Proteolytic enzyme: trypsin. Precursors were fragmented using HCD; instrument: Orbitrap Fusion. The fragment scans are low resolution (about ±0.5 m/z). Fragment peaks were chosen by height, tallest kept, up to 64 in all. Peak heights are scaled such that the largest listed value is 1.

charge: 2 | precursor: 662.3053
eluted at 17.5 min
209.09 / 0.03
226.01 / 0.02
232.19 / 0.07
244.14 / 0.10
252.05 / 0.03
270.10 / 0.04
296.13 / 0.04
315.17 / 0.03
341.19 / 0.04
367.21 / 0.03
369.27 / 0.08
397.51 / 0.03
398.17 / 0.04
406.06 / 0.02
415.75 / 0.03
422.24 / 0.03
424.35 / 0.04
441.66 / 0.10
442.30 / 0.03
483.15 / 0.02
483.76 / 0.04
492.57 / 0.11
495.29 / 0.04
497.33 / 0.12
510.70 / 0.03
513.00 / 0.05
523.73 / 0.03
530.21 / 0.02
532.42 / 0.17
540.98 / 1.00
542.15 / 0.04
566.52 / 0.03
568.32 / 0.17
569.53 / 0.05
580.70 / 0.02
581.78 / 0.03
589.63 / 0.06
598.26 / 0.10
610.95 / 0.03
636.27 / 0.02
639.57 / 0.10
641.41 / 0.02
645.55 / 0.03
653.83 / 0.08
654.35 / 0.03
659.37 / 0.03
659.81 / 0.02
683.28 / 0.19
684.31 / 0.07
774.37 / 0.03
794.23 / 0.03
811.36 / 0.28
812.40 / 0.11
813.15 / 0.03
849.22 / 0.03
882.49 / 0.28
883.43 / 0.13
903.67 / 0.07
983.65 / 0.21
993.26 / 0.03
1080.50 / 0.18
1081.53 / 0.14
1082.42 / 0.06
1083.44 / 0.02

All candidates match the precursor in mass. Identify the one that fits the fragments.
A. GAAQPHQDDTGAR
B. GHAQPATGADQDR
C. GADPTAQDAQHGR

Pick C, GADPTAQDAQHGR.

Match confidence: very strong, 99%
Matched peaks: 540.98 -> y10^2 | 811.36 -> y7 | 882.49 -> y8 | 983.65 -> y9 | 683.28 -> y6 | 1080.50 -> y10 | 568.32 -> y5 | 1081.53 -> y10+i | 883.43 -> y8+i | 497.33 -> y4 | 812.40 -> y7+i | 492.57 -> y9^2 | 441.66 -> y8^2 | 244.14 -> b3 | 598.26 -> y11^2 | 369.27 -> y3 | 684.31 -> y6+i | 232.19 -> y2 | 341.19 -> b4 | 424.35 -> b5-H2O | 495.29 -> b6-H2O | 442.30 -> b5 | 641.41 -> b7